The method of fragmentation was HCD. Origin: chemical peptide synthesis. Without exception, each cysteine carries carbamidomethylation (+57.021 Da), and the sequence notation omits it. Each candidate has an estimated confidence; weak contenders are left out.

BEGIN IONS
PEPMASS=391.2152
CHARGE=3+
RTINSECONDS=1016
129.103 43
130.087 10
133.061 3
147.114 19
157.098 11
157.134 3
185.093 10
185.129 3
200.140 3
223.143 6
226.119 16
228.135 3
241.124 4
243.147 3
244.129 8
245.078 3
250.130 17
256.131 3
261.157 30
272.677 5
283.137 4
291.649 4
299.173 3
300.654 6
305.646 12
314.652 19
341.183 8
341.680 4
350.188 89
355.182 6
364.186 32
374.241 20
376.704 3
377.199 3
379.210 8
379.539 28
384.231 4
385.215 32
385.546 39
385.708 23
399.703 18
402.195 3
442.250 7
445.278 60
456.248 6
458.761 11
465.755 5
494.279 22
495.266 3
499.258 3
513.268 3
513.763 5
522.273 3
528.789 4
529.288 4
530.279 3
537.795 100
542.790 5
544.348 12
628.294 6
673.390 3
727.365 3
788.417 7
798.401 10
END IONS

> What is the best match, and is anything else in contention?
- PSAKDEVAINK: near certain

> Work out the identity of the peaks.
537.795 (y10++); 445.278 (y4); 129.103 (y1-H2O); 385.546 (parent-H2O+++ isotope); 364.186 (b7++); 385.215 (parent-H2O+++); 261.157 (y2); 385.708 (y7-H2O++); 494.279 (y9++); 374.241 (y3); 147.114 (y1); 314.652 (b6++); 399.703 (b8++); 250.130 (b5++); 544.348 (y5); 305.646 (b6-H2O++); 157.098 (a2); 458.761 (y8++); 185.093 (b2); 798.401 (b8); 130.087 (y1-NH3); 244.129 (y2-NH3); 788.417 (y7); 628.294 (b6); 223.143 (y4++); 355.182 (b7-H2O++); 456.248 (b9++); 272.677 (y5++); 529.288 (y10-H2O++ isotope); 528.789 (y10-H2O++); 241.124 (b5-H2O++); 673.390 (y6); 200.140 (internal AK); 245.078 (internal DE); 185.129 (internal AI); 157.134 (internal AI-CO); 256.131 (b3); 727.365 (b7); 243.147 (y2-H2O); 499.258 (b5); 299.173 (internal AIN); 228.135 (a3); 513.268 (b10++)